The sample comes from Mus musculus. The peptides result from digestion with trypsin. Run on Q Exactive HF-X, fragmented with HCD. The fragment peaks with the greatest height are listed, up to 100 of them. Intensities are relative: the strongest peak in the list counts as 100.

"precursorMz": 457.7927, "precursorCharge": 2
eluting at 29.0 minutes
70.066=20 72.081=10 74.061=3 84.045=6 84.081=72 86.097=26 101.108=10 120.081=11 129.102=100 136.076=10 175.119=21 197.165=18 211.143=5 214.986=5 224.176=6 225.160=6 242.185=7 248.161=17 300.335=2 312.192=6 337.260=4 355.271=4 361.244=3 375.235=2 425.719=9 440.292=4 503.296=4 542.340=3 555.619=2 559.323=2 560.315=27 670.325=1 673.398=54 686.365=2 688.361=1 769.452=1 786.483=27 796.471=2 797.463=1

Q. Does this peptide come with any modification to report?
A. No, none.

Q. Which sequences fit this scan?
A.
1. KLLGSLQR - 99%

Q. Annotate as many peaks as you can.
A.
  84.045 immonium Q-NH3
  84.081 immonium K-NH3
  86.097 immonium L/I
  101.108 a1
  175.119 y1
  224.176 b2-H2O
  225.160 b2-NH3
  242.185 b2
  337.260 b3-H2O
  355.271 b3
  503.296 y4
  560.315 y5
  673.398 y6
  769.452 y7-NH3
  786.483 y7

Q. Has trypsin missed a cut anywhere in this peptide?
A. 1 skipped, after K1.